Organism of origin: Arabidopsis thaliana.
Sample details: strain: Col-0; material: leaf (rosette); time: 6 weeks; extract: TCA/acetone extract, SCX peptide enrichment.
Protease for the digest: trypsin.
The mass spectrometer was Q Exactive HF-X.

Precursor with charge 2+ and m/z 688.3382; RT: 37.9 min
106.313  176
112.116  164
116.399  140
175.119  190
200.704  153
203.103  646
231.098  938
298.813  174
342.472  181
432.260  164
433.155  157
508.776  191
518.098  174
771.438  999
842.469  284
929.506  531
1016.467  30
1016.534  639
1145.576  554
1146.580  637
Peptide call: TEESSAPEIKER
Conf.: almost certain
Next best: nothing close
Mods: none
Formula: C56H94N16O24
Calculated monoisotopic mass: 1374.6627 Da
Mass error: -0.6 ppm
Explained intensity: 83%
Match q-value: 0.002
Termini: one end was not made by the enzyme
Order not shown by the fragments: T1-E2, P7-I9, K10-E11
Explained peaks: 175.119 [y1]; 432.260 [y3]; 771.438 [y6]; 842.469 [y7]; 929.506 [y8]; 1016.534 [y9]; 508.776 [y9^2]; 1145.576 [y10]; 231.098 [b2]; 203.103 [a2]; 433.155 [internal EESS]; 1146.580 [y10 iso1]